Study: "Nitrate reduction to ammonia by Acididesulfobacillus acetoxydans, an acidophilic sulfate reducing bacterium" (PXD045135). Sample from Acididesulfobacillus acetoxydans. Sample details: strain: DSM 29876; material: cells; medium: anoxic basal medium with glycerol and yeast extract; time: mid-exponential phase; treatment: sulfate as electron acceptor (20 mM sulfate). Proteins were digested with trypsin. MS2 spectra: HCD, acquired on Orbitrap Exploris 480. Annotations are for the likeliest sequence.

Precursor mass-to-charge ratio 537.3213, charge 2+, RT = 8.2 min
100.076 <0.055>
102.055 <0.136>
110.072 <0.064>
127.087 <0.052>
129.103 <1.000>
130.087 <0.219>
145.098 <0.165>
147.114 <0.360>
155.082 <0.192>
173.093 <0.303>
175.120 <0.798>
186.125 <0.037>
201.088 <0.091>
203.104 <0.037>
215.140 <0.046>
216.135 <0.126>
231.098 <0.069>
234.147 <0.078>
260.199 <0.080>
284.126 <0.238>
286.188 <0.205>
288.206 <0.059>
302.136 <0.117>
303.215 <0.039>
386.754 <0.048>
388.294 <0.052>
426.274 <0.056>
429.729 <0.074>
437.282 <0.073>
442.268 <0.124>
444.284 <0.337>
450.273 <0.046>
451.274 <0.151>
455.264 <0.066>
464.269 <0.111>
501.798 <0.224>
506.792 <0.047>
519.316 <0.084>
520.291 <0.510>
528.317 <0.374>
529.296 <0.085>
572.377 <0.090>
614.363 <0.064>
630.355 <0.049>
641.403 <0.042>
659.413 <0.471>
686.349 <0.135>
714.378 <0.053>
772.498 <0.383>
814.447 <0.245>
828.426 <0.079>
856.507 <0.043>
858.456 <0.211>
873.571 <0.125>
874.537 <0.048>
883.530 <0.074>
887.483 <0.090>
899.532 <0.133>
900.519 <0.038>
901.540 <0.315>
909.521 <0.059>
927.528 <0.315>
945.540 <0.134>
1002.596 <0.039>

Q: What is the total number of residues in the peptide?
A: Residues: 10.

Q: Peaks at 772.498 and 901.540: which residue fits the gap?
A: The spacing of 129.042 matches glutamate (E), whose residue mass is 129.043.

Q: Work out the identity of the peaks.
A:
y1+ +K: 147.114
y2+ +S: 234.147
y4+ +PL: 444.284
y5+ +K: 572.377
y6+ +S: 659.413
y7+ +L: 772.498
y7++: 386.754
y8+ +E: 901.540
y8++: 451.274
y9+ +T: 1002.596
y9++: 501.798
b2+ +AT: 173.093
b3+ +E: 302.136
b6+ +LSK: 630.355
b9+ +PLS: 927.528
b9++: 464.269
y1-H2O+: 129.103
y1-NH3+: 130.087
y2-H2O+: 216.135
y4-H2O+: 426.274
y6-H2O+: 641.403
y8-H2O+: 883.530
y8-H2O++: 442.268
b2-H2O+: 155.082
b3-H2O+: 284.126
b9-H2O+: 909.521
b9-H2O++: 455.264
a2+: 145.098
precursor-H2O++: 528.317
int TE-CO: 203.104
int TE: 231.098
imm(E): 102.055

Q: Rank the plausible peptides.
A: ATELSKPLSK - very likely, 90%

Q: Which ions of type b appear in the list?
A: b2, b3, b6 and b9.